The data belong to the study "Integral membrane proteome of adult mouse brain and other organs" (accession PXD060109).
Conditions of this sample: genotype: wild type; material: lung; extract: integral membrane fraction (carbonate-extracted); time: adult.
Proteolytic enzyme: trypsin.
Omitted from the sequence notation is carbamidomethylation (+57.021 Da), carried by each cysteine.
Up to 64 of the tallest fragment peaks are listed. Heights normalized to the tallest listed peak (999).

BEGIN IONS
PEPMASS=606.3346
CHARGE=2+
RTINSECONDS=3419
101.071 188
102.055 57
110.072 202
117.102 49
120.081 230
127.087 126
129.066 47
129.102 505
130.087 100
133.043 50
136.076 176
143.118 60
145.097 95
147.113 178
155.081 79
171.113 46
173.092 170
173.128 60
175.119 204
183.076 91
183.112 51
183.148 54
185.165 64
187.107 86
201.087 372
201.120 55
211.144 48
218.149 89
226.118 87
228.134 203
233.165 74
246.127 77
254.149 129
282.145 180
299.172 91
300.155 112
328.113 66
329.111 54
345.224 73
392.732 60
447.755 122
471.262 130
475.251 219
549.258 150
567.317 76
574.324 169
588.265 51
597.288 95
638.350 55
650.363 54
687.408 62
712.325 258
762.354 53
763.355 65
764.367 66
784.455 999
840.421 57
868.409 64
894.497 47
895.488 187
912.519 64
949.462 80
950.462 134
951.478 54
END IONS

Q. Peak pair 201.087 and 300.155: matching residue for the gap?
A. Gap: 99.068 | Match: valine (V) | Residue mass: 99.068

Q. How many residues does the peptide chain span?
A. It has 12 residues.

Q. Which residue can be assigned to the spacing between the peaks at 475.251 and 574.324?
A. The gap amounts to 99.073; the matching residue is valine (V) at residue mass 99.068.

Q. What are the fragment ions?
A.
147.11: y1
218.15: y2
475.25: y5
574.32: y6
687.41: y7
784.46: y8
392.73: y8++
912.52: y9
201.09: b2
300.16: b3
638.35: b6
129.10: y1-H2O
130.09: y1-NH3
894.50: y9-H2O
895.49: y9-NH3
447.76: y9-H2O++
183.08: b2-H2O
282.15: b3-H2O
102.06: a1
173.09: a2
129.07: int GA
143.12: int AV-CO
171.11: int AV
183.15: int PL-CO
211.14: int PL
226.12: int QP
228.13: int VQ
299.17: int AVQ
567.32: int PLVGAE
101.07: Imm-Q

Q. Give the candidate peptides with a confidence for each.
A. EAVQPLVGAEAK - 99%